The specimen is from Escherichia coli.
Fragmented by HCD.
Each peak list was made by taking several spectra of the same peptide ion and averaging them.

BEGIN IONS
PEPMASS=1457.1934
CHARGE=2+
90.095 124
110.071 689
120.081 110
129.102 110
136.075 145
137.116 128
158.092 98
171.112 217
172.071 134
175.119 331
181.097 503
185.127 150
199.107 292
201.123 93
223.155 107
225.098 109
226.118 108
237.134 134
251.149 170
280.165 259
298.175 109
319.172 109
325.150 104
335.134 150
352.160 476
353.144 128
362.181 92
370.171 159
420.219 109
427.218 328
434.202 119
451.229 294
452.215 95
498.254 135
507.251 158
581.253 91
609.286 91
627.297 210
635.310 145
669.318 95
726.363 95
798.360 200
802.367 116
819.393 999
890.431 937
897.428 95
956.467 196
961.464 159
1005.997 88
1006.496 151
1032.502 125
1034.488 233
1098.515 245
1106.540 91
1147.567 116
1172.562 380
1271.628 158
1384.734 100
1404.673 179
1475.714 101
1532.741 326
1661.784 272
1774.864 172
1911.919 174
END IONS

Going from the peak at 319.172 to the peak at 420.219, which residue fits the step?
The observed gap, 101.047, agrees with the residue mass of threonine (T), 101.048.

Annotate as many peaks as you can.
y(1) +R (175.119), y(3) +GS (319.172), y(4) +T (420.219), y(5) +S (507.251), y(7) +GA (635.310), y(9) +PS (819.393), y(10) +A (890.431), y(11) +A (961.464), y(12) +A (1032.502), b(2) +GN (172.071), b(4) +PT (370.171), b(7) +VEA (669.318), b(8) +E (798.360), b(9) +V (897.428), b(10) +H (1034.488), b(11) +L (1147.567), y(1)-NH3 (158.092), y(9)-NH3 (802.367), b(4)-H2O (352.160), b(4)-NH3 (353.144), b(5)-H2O (451.229), b(5)-NH3 (452.215), b(6)-NH3 (581.253), a(10) (1006.496), int(PT-CO) (171.112), int(PT-H2O) (181.097), int(PT) (199.107), int(TV) (201.123), int(HL-CO) (223.155), int(VH) (237.134), int(HL) (251.149), int(PTV-H2O) (280.165), int(PTV) (298.175), int(PTVE) (427.218), int(PTVEA) (498.254), int(PTVEAE) (627.297), immonium H (110.071), immonium F (120.081)

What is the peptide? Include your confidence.
GNPTVEAEVHLEGGFVGM(cam)AAAPSGASTGSR
Confidence: fairly high